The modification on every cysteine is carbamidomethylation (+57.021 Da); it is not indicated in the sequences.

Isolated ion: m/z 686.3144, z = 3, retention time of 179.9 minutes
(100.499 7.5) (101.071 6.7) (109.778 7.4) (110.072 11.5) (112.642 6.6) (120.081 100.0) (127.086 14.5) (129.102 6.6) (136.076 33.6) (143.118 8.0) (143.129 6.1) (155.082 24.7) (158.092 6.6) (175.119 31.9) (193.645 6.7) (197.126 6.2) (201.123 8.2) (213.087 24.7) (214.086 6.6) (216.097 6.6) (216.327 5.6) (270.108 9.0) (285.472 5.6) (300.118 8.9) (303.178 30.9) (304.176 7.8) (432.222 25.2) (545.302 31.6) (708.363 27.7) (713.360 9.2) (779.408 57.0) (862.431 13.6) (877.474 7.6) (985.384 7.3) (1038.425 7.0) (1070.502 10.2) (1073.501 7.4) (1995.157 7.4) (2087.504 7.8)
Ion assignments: 175.119 is y1 +R | 303.178 is y2 +Q | 432.222 is y3 +E | 545.302 is y4 +I | 708.363 is y5 +Y | 779.408 is y6 +A | 1073.501 is y8 +FM[Oxidation] | 155.082 is b2 +GP | 270.108 is b3 +D | 158.092 is y1-NH3 | 127.086 is a2 | 201.123 is internal SL | 213.087 is internal PD | 216.097 is internal SQ | 300.118 is internal PDS | 101.071 is imm Q | 120.081 is imm F | 136.076 is imm Y
Candidate: GPDPDSLSSQFM[Oxidation]AYIEQR
Estimated probability: 99%
Alternative assignments: -
PTMs: oxidation on M12 | Molecular formula: C88H133N23O32S | Calculated mass: 2055.9208 Da | Precursor mass error: +0.3 ppm | Bonds covered: 9 of 17 | Neutral mass: 2055.921 Da | Order not shown by the fragments: G1-P2, P4-Q10, F11-M12

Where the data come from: Species: Homo sapiens. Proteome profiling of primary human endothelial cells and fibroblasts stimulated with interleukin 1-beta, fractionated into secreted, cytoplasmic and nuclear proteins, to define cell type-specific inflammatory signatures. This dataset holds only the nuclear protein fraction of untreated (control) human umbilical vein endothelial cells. Sample conditions: strain: primary human umbilical vein endothelial cells (HUVEC); material: cells; extract: nuclear protein fraction; treatment: untreated control; method: Q Exactive, data-dependent label-free. The proteins underwent trypsin digestion. Method used for fragmentation: HCD.